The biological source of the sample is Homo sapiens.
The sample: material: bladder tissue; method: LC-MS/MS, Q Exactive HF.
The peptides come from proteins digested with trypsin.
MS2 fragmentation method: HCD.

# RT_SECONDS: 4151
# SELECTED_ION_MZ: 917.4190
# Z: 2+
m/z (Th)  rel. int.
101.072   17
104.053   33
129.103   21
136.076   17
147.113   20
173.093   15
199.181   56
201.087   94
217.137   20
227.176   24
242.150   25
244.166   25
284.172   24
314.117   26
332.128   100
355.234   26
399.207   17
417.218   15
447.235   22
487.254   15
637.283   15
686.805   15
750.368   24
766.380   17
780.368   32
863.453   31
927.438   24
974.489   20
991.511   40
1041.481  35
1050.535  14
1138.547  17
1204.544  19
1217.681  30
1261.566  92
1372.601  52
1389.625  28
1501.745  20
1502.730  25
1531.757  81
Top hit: EAMIQGYNFGFEYHK - 99%
Modifications: none | Calculated mass: 1832.8192 Da | Mass error: +2.3 ppm | Share of listed intensity explained: 57% | Cleavages seen: 11 of 14 | Species: Homo sapiens | Measured neutral mass: 1832.823 Da | Order taken from the database: E1-A2, G10-E12
Explained peaks:
m/z 147.113: y1
m/z 284.172: y2
m/z 447.235: y3
m/z 780.368: y6
m/z 927.438: y7
m/z 1041.481: y8
m/z 1204.544: y9
m/z 1261.566: y10
m/z 1389.625: y11
m/z 201.087: b2
m/z 332.128: b3
m/z 129.103: y1-18
m/z 1372.601: y11-17
m/z 686.805: y11-17^2
m/z 314.117: b3-18
m/z 173.093: a2
m/z 242.150: internal IQ
m/z 101.072: immonium Q
m/z 104.053: immonium M
m/z 136.076: immonium Y